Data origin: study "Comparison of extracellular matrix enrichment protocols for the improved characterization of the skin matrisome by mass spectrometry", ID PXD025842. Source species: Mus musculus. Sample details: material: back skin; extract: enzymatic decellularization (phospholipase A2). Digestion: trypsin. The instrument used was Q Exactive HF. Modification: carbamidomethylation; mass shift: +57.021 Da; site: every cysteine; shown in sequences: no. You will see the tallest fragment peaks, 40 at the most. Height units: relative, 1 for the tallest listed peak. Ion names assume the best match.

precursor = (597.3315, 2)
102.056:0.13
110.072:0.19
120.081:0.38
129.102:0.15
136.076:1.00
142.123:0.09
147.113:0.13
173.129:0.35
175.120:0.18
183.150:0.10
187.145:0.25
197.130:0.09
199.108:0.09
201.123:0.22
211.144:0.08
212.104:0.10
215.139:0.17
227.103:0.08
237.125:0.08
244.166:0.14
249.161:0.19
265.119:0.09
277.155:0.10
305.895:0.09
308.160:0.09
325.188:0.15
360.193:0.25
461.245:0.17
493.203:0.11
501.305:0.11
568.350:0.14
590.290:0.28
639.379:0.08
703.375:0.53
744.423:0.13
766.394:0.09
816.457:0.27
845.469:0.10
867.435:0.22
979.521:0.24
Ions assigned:
102.056,imm E
136.076,imm Y
175.120,y(1)
187.145,a(2)
197.130,b(2)-H2O
215.139,b(2)
237.125,internal TY-CO
249.161,internal YL-CO
265.119,internal TY
277.155,internal YL
461.245,y(4)
590.290,y(5)
703.375,y(6)
816.457,y(7)
979.521,y(8)
Assignment: LTYLLETQGR 99%
Modifications: none | Precursor error: +2.7 ppm | Bond coverage: 6 of 9 | Species: Mus musculus | Measured neutral mass: 1192.648 Da | Residues whose order the peaks leave open: L1-T2, T7-G9